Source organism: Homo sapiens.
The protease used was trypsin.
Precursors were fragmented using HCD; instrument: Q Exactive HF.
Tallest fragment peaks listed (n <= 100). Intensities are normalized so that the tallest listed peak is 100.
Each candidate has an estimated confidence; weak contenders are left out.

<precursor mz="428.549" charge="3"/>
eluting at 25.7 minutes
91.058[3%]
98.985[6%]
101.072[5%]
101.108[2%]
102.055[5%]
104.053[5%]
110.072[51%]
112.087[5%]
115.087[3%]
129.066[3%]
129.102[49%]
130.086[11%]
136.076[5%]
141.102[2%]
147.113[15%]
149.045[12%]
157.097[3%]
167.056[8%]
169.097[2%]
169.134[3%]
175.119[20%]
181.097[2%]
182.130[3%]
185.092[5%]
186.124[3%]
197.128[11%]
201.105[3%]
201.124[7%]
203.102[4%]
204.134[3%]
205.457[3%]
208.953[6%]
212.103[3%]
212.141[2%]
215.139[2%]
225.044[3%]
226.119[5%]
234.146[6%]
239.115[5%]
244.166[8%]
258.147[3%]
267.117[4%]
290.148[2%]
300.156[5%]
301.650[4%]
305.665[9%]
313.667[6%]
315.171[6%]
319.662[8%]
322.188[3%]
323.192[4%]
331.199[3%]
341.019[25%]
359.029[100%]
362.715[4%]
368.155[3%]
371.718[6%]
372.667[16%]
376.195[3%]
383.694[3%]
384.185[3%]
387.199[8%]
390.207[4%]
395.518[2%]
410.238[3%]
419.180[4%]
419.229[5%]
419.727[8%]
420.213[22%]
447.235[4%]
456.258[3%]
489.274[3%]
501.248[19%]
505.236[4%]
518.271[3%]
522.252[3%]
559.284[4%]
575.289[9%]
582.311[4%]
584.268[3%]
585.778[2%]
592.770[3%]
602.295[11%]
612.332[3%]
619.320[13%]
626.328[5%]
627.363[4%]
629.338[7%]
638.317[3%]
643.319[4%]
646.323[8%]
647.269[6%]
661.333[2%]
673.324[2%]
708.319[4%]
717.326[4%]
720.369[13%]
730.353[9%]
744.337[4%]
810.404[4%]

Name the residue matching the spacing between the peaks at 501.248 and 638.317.
Subtraction gives 137.069, which matches the residue mass of histidine (H) (137.059).

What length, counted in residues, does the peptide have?
Its length is 13 residues.

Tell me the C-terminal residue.
Residue: arginine (R).

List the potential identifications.
RTWGHAGAASGGR
Estimated probability: 0.99

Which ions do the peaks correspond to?
110.072 = Imm-H, 112.087 = Imm-R-NH3, 175.119 = y(1), 319.662 = b(5)++, 376.195 = y(4), 383.694 = b(7)++, 447.235 = y(5), 501.248 = b(4), 505.236 = y(11)-NH3++, 518.271 = y(6), 575.289 = y(7), 638.317 = b(5), 646.323 = y(8)

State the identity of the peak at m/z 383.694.
m/z: 383.694 | Ion: b(7)++ | Description: the first 7 residues (RTWGHAG), charge 2+

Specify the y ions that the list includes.
y1, y4, y5, y6, y7 and y8.

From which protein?
Kelch-like protein 26 (KLHL26, Q53HC5), residues 449 to 461.